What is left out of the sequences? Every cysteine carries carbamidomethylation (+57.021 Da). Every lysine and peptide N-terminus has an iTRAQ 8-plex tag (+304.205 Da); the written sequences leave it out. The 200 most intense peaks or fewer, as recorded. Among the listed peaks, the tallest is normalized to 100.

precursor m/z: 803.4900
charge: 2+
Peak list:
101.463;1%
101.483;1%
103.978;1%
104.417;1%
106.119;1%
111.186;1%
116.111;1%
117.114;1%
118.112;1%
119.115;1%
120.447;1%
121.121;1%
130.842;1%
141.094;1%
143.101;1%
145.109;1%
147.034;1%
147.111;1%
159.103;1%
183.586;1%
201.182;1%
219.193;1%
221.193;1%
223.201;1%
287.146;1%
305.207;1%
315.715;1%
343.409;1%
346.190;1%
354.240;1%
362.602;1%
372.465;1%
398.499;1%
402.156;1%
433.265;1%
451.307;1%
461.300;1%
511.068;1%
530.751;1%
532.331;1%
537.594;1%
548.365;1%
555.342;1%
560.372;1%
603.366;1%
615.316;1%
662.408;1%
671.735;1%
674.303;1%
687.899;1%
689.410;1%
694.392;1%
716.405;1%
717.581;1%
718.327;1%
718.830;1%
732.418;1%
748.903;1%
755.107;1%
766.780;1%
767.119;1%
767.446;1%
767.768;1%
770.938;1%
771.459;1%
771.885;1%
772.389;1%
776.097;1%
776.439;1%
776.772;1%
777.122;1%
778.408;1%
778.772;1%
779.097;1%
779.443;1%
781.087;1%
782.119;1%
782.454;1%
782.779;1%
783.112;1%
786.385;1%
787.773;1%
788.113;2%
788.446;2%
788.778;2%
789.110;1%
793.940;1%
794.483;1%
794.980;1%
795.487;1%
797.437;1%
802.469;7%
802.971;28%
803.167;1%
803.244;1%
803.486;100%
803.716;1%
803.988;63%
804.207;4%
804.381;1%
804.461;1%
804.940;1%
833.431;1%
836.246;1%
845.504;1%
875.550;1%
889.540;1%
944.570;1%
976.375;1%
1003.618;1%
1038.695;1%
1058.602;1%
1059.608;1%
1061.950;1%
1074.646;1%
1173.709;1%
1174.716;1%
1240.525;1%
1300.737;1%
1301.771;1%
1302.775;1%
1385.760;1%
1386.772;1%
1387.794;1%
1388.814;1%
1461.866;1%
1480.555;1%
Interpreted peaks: {"451.307": "y_1 +K", "548.365": "y_2 +P", "662.408": "y_3 +N", "1003.618": "y_6 +ELV", "1074.646": "y_7 +A", "1173.709": "y_8 +V", "433.265": "b_1 +Q", "532.331": "b_2 +V", "603.366": "b_3 +A", "732.418": "b_4 +E", "845.504": "b_5 +L", "944.570": "b_6 +V", "1058.602": "b_7 +N", "794.483": "precursor-H2O²⁺", "794.980": "precursor-NH3²⁺", "803.486": "precursor²⁺", "116.111": "tag reporter", "117.114": "tag reporter", "118.112": "tag reporter", "119.115": "tag reporter", "121.121": "tag reporter", "795.487": "precursor-NH3²⁺ M+1", "803.988": "precursor²⁺ M+1", "1059.608": "b_7 M+1", "1174.716": "y_8 M+1"}
Sequences that fit:
1. QVAELVNPK: 99%
Molecular formula: C58[13C]14H124N18[15N]2O20
Cleavages seen: 8 of 8
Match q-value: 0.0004
Source protein: 60 kDa chaperonin (PTTT1_LOCUS29181, A0A8J9X3L6)
Order taken from the database: none

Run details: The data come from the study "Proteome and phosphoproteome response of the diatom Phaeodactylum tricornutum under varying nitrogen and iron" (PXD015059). In terms of species, the sample is from Phaeodactylum tricornutum. Protease used: trypsin. Data acquired on LTQ Orbitrap Velos.